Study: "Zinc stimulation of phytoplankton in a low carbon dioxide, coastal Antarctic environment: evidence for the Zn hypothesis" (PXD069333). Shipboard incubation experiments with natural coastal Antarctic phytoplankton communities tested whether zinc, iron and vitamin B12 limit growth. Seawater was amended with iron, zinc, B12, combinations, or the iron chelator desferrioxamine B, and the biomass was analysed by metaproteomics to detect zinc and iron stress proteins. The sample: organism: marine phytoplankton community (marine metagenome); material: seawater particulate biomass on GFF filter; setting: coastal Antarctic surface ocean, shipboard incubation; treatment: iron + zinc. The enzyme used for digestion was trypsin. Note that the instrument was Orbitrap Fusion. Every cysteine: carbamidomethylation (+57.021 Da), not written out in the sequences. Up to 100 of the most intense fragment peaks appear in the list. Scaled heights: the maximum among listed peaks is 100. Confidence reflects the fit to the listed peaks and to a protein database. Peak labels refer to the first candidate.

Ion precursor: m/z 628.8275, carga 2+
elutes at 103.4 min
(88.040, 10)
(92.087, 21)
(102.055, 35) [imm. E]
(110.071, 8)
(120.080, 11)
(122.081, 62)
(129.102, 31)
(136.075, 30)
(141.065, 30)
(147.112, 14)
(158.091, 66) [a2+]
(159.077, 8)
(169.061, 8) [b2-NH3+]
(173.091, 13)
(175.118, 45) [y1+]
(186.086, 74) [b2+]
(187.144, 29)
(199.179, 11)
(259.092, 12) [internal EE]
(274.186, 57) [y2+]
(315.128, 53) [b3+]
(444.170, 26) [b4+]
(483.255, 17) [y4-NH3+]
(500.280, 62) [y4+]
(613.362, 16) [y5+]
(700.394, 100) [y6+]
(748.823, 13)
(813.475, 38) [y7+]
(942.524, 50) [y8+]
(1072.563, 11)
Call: NAEEISIPEVR [confident]
Chemical formula: C53H89N15O20
Intensity explained: 68%
Cleavages seen: 8 of 10
Neutral mass: 1255.640 Da